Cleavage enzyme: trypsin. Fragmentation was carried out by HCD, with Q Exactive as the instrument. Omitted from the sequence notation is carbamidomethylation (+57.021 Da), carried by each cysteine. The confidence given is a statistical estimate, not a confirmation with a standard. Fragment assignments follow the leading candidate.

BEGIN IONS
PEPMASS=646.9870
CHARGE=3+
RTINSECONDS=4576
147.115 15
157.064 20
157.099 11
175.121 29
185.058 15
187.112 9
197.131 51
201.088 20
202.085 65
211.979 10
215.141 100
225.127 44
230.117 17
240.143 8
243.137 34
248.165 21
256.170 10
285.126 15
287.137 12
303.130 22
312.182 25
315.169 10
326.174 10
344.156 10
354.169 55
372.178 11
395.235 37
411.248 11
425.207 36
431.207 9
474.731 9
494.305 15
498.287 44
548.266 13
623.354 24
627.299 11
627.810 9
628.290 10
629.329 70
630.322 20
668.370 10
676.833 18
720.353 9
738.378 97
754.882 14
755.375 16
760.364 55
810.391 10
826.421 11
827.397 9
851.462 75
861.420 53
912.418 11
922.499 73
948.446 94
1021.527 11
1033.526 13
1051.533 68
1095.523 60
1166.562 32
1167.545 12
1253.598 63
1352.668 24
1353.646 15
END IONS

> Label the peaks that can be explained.
| m/z | ion |
|---|---|
| 175.12 | y1 |
| 312.18 | y2 |
| 411.25 | y3 |
| 498.29 | y4 |
| 629.33 | y5 |
| 315.17 | y5 2+ |
| 760.36 | y6 |
| 861.42 | y7 |
| 431.21 | y7 2+ |
| 948.45 | y8 |
| 474.73 | y8 2+ |
| 1095.52 | y9 |
| 548.27 | y9 2+ |
| 1166.56 | y10 |
| 1253.60 | y11 |
| 627.30 | y11 2+ |
| 1352.67 | y12 |
| 676.83 | y12 2+ |
| 754.88 | y14 2+ |
| 202.09 | b2 |
| 303.13 | b3 |
| 372.18 | y6-NH3 2+ |
| 810.39 | y15-NH3 2+ |
| 185.06 | b2-NH3 |
| 285.13 | b3-H2O |
| 755.38 | b8-H2O |
| 826.42 | b9-H2O |
| 827.40 | b9-NH3 |
| 157.10 | int(GV) |
| 187.11 | int(VS) |
| 230.12 | int(TQ) |
| 256.17 | int(GVV) |
| 287.14 | int(TQG) |

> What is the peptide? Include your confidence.
- SNTQGVVSAFSTMMSVHR (prob. 99%)

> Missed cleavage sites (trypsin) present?
Zero.